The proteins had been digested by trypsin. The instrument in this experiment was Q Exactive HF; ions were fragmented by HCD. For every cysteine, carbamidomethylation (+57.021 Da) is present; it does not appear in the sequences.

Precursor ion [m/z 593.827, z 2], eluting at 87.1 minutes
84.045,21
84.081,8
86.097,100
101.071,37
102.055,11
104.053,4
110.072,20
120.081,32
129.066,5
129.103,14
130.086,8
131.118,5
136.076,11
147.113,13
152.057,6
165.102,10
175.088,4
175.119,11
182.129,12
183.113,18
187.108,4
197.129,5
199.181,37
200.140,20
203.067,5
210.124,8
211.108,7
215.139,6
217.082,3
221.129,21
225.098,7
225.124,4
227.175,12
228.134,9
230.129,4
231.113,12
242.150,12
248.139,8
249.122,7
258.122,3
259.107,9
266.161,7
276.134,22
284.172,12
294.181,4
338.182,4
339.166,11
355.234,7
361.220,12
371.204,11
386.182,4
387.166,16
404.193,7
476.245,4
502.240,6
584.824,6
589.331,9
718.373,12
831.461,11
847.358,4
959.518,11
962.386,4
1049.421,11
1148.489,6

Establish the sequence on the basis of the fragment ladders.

Precursor at m/z 593.827 and 2+, hence neutral mass 1185.639 Da.

For the y series, read from the C-terminus and start from water plus a proton (19.018):
y1 175.119: +156.101 = R
y3 361.220: +186.101 = tentatively S + V, order unknown
y4 476.245: +115.025 = D
y5 589.331: +113.086 = L/I
y6 718.373: +129.042 = E
y7 831.461: +113.088 = L/I
y8 959.518: +128.057 = Q
From the final y ion to the full peptide (MH+): 227.13 = tentatively A + R, or L/I + N, or Q + V, order unknown

These steps get as far as [gap 227.13]QLELD[gap 186.101]R, leaving the gaps open. L stands for leucine or isoleucine, which have the same mass.

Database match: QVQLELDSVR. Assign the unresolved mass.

The gap of 227.13 is QV, calculated 227.127.
The gap of 186.101 is SV, calculated 186.100.
Its calculated mass is 1185.635 Da, and the precursor gives 1185.639.

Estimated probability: 99%
Peak assignments: 175.119 = y1, 361.220 = y3, 476.245 = y4, 589.331 = y5, 718.373 = y6, 831.461 = y7, 959.518 = y8, 228.134 = b2, 210.124 = b2-H2O, 211.108 = b2-NH3, 338.182 = b3-H2O, 339.166 = b3-NH3, 101.071 = a1, 200.140 = a2, 584.824 = prec-H2O 2+, 84.045 = E-H2O immonium, 86.097 = L/I immonium, 102.055 = E immonium